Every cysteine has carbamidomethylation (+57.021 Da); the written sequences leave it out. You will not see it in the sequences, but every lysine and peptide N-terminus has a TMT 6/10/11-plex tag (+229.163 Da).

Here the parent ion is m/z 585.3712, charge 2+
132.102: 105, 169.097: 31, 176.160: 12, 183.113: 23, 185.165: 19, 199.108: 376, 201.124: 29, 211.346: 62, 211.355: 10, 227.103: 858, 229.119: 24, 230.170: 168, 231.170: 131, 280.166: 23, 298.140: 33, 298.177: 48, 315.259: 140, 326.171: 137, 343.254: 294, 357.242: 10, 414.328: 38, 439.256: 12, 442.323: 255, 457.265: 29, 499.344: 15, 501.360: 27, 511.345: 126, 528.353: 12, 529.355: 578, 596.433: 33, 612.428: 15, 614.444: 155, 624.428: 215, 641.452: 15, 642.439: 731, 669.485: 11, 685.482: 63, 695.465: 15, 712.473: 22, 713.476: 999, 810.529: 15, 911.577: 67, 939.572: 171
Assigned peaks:
- y(1), 132.102
- y(2), 231.170
- y(4), 457.265
- b(1), 343.254
- b(2), 442.323
- b(3), 529.355
- b(4), 642.439
- b(5), 713.476
- b(6), 810.529
- b(7), 939.572
- y(4)-H2O, 439.256
- b(3)-H2O, 511.345
- b(4)-H2O, 624.428
- b(5)-H2O, 695.465
- a(1), 315.259
- a(2), 414.328
- a(3), 501.360
- a(4), 614.444
- a(5), 685.482
- a(7), 911.577
- int(AP), 169.097
- int(SL-H2O), 183.113
- int(PE-CO), 199.108
- int(SL), 201.124
- int(PE), 227.103
- int(EV), 229.119
- int(APE), 298.140
- int(PEV), 326.171
- whole tag, 230.170
Peptide: IVSLAPEVI
Reliability: 0.99
Mods: only the fixed ones | Precursor mass error: +0.7 ppm | Matched intensity: 95% | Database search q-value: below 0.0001 | From protein: Large ribosomal subunit protein uL14 (rplN, Q31L17) | Precursor neutral mass: 1168.728 Da | Order taken from the database: none

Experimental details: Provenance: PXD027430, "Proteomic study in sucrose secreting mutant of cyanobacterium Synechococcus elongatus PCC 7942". organism=Synechococcus elongatus PCC 7942 = FACHB-805. Experimental condition: strain: PCC 7942. Protease used: trypsin. Spectra from Q Exactive HF.